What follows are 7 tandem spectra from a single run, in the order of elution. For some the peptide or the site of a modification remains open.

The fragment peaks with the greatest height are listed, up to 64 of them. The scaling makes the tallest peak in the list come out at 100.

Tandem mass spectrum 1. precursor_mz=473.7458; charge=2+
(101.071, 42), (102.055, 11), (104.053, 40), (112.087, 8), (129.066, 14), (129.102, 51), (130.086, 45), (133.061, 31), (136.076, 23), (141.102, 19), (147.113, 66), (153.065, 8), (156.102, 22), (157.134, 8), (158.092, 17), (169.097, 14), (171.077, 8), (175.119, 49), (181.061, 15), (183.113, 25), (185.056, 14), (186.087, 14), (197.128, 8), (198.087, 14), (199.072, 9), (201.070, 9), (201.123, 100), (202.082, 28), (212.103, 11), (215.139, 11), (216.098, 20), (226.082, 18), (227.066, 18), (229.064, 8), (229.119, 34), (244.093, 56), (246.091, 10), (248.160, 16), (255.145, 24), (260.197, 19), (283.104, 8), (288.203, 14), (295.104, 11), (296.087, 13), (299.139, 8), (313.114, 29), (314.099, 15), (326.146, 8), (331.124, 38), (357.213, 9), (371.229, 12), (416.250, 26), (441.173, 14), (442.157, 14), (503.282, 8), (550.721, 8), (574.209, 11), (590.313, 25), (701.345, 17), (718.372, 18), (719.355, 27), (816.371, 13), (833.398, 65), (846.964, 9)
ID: IDQSNEIK
Confidence in the match: 99%
Bonds covered: 6 of 7
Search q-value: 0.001
Protein's organism: Brugia malayi
Precursor neutral mass: 945.477 Da
Residues whose order the peaks leave open: N5-E6
Fragment matches: 147.113 is y1 | 260.197 is y2 | 503.282 is y4 | 590.313 is y5 | 718.372 is y6 | 833.398 is y7 | 229.119 is b2 | 129.102 is y1-H2O | 130.086 is y1-NH3 | 371.229 is y3-H2O | 701.345 is y6-NH3 | 816.371 is y7-NH3 | 201.123 is a2 | 313.114 is int. DQS-H2O | 331.124 is int. DQS | 101.071 is immonium Q | 102.055 is immonium E

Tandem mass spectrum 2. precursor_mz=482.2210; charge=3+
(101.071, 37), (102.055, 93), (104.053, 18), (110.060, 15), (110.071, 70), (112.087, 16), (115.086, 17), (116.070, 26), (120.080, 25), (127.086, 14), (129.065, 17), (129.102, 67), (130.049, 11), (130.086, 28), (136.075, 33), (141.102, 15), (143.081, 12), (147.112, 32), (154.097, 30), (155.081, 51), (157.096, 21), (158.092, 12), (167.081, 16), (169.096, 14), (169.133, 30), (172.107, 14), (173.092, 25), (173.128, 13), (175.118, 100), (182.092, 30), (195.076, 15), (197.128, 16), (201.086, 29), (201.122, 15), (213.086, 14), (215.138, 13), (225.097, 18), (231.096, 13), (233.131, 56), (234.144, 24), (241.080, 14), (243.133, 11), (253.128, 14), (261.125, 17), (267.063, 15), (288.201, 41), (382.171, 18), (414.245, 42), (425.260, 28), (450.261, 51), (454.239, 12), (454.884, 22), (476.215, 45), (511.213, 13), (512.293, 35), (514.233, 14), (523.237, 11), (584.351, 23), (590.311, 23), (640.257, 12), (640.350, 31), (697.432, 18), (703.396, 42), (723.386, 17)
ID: QAAEEEM(+15.99)QSHLR
Confidence in the match: 99%
Bonds covered: 6 of 11
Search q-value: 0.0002
Protein's organism: Brugia malayi
Precursor neutral mass: 1443.641 Da
Residues whose order the peaks leave open: Q1-E4, E5-M7
Fragment matches: 175.118 is y1 | 288.201 is y2 | 425.260 is y3 | 512.293 is y4 | 640.350 is y5 | 523.237 is y8++ | 158.092 is y1-NH3 | 723.386 is y6-CH4SO | 514.233 is y8-H2O++ | 182.092 is b2-H2O | 253.128 is b3-H2O | 382.171 is b4-H2O | 511.213 is b5-H2O | 640.257 is b6-H2O | 101.071 is a1 | 172.107 is a2 | 476.215 is precursor-H2O+++ | 102.055 is immonium E | 104.053 is immonium M | 110.071 is immonium H | 112.087 is immonium R-NH3

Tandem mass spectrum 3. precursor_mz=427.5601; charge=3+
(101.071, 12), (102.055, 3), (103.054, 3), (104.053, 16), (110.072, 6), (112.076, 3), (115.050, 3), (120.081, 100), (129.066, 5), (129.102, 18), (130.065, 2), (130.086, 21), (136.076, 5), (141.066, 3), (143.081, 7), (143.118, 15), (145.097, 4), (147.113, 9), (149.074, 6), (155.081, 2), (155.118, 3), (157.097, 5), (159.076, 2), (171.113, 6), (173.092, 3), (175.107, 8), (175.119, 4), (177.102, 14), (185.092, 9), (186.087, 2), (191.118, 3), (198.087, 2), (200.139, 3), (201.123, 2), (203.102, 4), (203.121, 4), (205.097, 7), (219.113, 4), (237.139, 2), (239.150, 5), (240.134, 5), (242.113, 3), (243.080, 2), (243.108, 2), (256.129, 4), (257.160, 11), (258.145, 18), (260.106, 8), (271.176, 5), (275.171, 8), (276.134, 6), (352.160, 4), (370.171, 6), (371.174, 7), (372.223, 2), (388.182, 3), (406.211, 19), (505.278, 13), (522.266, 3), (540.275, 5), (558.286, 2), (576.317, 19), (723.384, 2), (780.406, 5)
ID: TTAGGIGFAVMQK
Confidence in the match: 99%
Bonds covered: 9 of 12
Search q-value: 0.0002
Protein's organism: Brugia malayi
Precursor neutral mass: 1279.658 Da
Residues whose order the peaks leave open: A3-G5
Fragment matches: 147.113 is y1 | 275.171 is y2 | 406.211 is y3 | 505.278 is y4 | 576.317 is y5 | 723.384 is y6 | 780.406 is y7 | 203.102 is b2 | 388.182 is b5 | 558.286 is b7 | 129.102 is y1-H2O | 130.086 is y1-NH3 | 257.160 is y2-H2O | 258.145 is y2-NH3 | 185.092 is b2-H2O | 256.129 is b3-H2O | 370.171 is b5-H2O | 540.275 is b7-H2O | 175.107 is a2 | 115.050 is int. GG | 129.066 is int. AG | 143.118 is int. GI-CO | 145.097 is int. TA-CO | 155.081 is int. TA-H2O | 171.113 is int. GI | 173.092 is int. TA | 177.102 is int. GF-CO | 186.087 is int. AGG | 191.118 is int. FA-CO | 205.097 is int. GF | 219.113 is int. FA | 260.106 is int. MQ | 276.134 is int. GFA | 101.071 is immonium Q | 104.053 is immonium M | 120.081 is immonium F

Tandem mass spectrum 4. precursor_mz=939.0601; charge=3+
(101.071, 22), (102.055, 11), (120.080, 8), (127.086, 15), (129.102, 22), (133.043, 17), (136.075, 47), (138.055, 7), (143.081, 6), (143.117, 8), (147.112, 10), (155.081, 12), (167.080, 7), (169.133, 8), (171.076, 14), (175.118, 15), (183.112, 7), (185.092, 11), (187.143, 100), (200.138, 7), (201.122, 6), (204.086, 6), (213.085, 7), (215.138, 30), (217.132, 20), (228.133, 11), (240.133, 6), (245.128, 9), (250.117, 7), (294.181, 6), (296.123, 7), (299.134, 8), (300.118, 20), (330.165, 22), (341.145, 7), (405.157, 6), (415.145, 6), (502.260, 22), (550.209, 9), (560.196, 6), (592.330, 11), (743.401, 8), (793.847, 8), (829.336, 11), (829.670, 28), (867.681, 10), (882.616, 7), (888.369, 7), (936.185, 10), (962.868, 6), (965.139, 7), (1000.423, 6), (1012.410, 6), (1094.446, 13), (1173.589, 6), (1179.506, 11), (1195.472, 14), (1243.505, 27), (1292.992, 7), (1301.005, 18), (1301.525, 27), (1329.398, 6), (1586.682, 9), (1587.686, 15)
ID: TLDPSDYNYC(+57.02)PFYNQDDDSTEKK
Confidence in the match: 90%
Bonds covered: 7 of 22
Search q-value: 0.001
Protein's organism: Brugia malayi
Precursor neutral mass: 2814.158 Da
Residues whose order the peaks leave open: T1-L2, P4-Y7, N8-C10, P11-Y13, N14-D18, S19-K22
Fragment matches: 147.112 is y1 | 592.330 is y5 | 1179.506 is y10 | 1586.682 is y13 | 793.847 is y13++ | 1012.410 is y16++ | 1243.505 is y20++ | 829.336 is y20+++ | 1301.005 is y21++ | 867.681 is y21+++ | 215.138 is b2 | 330.165 is b3 | 129.102 is y1-H2O | 888.369 is b8-H2O | 187.143 is a2 | 300.118 is int. DPS | 405.157 is int. C(+57.02)PF | 415.145 is int. DPSD | 101.071 is immonium Q | 102.055 is immonium E | 120.080 is immonium F | 133.043 is immonium C(cam) | 136.075 is immonium Y | 829.670 is y20+++ isotope | 1587.686 is y13 isotope

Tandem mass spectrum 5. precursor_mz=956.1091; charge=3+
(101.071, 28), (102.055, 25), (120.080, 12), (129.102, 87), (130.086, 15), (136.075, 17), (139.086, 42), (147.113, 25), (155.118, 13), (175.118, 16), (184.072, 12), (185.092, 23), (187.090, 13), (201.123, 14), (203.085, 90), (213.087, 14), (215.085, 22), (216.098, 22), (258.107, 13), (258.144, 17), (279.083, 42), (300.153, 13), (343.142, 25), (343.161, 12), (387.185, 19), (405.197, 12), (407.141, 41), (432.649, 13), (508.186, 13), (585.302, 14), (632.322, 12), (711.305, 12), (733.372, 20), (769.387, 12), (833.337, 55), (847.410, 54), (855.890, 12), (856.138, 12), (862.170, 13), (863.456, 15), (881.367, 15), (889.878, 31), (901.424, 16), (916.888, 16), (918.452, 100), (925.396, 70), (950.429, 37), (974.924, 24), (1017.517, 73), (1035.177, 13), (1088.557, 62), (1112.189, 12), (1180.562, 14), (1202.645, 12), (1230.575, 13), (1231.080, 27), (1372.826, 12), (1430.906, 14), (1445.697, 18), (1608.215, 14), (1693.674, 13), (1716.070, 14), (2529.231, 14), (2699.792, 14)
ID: M(+15.99)MQTENDLDKAQEDLAVANTNLEEK
Confidence in the match: 55%
Not ruled out: MM(+15.99)QTENDLDKAQEDLAVANTNLEEK (40%)
These differ only in where the modification sits.
Precursor neutral mass: 2865.305 Da
Fragment matches (best match): 147.113 is y1 | 405.197 is y3 | 632.322 is y5 | 733.372 is y6 | 847.410 is y7 | 918.452 is y8 | 1017.517 is y9 | 1088.557 is y10 | 1445.697 is y13 | 1230.575 is y22++ | 279.083 is b2 | 407.141 is b3 | 508.186 is b4 | 711.305 is b12++ | 833.337 is b14++ | 889.878 is b15++ | 925.396 is b16++ | 974.924 is b17++ | 129.102 is y1-H2O | 130.086 is y1-NH3 | 258.144 is y2-H2O | 387.185 is y3-H2O | 901.424 is y8-NH3 | 215.085 is b2-CH4SO | 343.142 is b3-CH4SO | 881.367 is b15-NH3++ | 916.888 is b16-NH3++ | 950.429 is precursor-NH3+++ | 216.098 is int. NT | 258.107 is int. QE | 300.153 is int. DLA | 343.161 is int. NDL | 101.071 is immonium Q | 102.055 is immonium E | 1231.080 is y22++ isotope

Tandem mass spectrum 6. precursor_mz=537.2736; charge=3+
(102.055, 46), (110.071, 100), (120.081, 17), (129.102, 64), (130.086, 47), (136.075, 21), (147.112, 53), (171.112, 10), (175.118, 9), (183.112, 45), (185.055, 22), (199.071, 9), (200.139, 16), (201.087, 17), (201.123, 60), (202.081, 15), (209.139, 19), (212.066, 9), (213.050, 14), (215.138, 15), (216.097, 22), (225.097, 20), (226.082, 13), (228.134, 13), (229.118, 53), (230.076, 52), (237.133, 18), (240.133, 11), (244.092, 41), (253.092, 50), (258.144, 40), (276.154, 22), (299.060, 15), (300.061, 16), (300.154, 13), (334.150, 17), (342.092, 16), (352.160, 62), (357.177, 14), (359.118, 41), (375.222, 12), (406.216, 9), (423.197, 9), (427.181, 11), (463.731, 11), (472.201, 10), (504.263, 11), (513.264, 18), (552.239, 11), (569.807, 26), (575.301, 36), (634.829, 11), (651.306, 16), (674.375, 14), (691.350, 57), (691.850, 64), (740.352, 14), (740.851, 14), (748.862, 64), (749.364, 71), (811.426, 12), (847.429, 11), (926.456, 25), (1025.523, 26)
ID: LDNEIVDHVAEVEK
Confidence in the match: 99%
Bonds covered: 12 of 13
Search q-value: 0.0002
Precursor neutral mass: 1608.799 Da
Residues whose order the peaks leave open: N3-E4
Fragment matches: 147.112 is y1 | 276.154 is y2 | 375.222 is y3 | 504.263 is y4 | 575.301 is y5 | 674.375 is y6 | 811.426 is y7 | 406.216 is y7++ | 926.456 is y8 | 463.731 is y8++ | 1025.523 is y9 | 513.264 is y9++ | 569.807 is y10++ | 691.350 is y12++ | 748.862 is y13++ | 229.118 is b2 | 472.201 is b4 | 129.102 is y1-H2O | 130.086 is y1-NH3 | 258.144 is y2-H2O | 740.352 is y13-NH3++ | 201.123 is a2 | 171.112 is int. VA | 201.087 is int. AE | 202.081 is int. DN-CO | 209.139 is int. HV-CO | 216.097 is int. NE-CO | 225.097 is int. DH-CO | 226.082 is int. NE-H2O | 230.076 is int. DN | 237.133 is int. HV | 244.092 is int. NE | 253.092 is int. DH | 300.154 is int. VAE | 352.160 is int. VDH | 357.177 is int. NEI | 359.118 is int. DNE | 423.197 is int. DHVA | 102.055 is immonium E | 110.071 is immonium H | 691.850 is y12++ isotope | 740.851 is y13-NH3++ isotope | 749.364 is y13++ isotope

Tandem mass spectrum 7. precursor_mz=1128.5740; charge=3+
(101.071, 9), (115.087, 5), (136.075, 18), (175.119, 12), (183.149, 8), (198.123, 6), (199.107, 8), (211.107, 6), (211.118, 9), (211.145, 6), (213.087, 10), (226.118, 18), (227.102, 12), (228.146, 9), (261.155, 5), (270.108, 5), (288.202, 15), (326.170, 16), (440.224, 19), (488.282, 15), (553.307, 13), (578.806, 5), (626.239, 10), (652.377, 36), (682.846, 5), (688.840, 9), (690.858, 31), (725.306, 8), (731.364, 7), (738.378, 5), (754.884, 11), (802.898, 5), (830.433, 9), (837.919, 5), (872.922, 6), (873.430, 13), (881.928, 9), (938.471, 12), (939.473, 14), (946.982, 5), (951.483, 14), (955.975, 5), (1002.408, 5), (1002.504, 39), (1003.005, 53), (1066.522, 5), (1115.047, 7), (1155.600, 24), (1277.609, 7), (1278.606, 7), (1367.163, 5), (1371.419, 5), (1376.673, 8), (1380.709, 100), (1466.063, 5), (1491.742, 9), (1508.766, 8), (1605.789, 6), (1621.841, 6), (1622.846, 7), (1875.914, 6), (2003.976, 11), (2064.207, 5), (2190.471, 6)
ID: ARPDIVPSDGGPDVVESALQPQPEVVQDAEIR
Confidence in the match: 99%
Bonds covered: 18 of 31
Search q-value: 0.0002
Protein's organism: Brugia malayi
Precursor neutral mass: 3382.700 Da
Residues whose order the peaks leave open: A1-R2, P3-D4, P7-D9, G10-D13, S17-A18, P21-Q22, P23-V25, Q27-D28, A29-E30
Fragment matches: 175.119 is y1 | 288.202 is y2 | 488.282 is y4 | 731.364 is y6 | 830.433 is y7 | 1155.600 is y10 | 1380.709 is y12 | 690.858 is y12++ | 1508.766 is y13 | 754.884 is y13++ | 1621.841 is y14 | 228.146 is b2 | 440.224 is b4 | 553.307 is b5 | 652.377 is b6 | 951.483 is b9 | 1277.609 is b13 | 1376.673 is b14 | 688.840 is b14++ | 738.378 is b15++ | 802.898 is b16++ | 881.928 is b18++ | 1875.914 is b19 | 938.471 is b19++ | 2003.976 is b20 | 1002.504 is b20++ | 1115.047 is b22++ | 1491.742 is y13-NH3 | 211.118 is b2-NH3 | 872.922 is b18-H2O++ | 873.430 is b18-NH3++ | 198.123 is int. QP-CO | 199.107 is int. PE-CO | 213.087 is int. PD | 226.118 is int. QP | 227.102 is int. PE | 270.108 is int. GPD | 326.170 is int. PDI | 101.071 is immonium Q | 1003.005 is b20++ isotope | 1278.606 is b13 isotope | 1622.846 is y14 isotope

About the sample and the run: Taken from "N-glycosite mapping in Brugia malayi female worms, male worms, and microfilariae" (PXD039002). The sample analysed here came from Brugia malayi. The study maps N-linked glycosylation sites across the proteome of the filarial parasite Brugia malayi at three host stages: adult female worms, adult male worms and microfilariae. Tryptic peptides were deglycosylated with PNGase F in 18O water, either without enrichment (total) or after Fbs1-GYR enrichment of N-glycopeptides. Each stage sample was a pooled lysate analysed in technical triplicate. Conditions of this sample: material: whole worms; time: adult male; treatment: PNGase F deglycosylation in 18O water; extract: total tryptic peptides (no enrichment). Protein cleavage by trypsin. Instrument of acquisition: Q Exactive.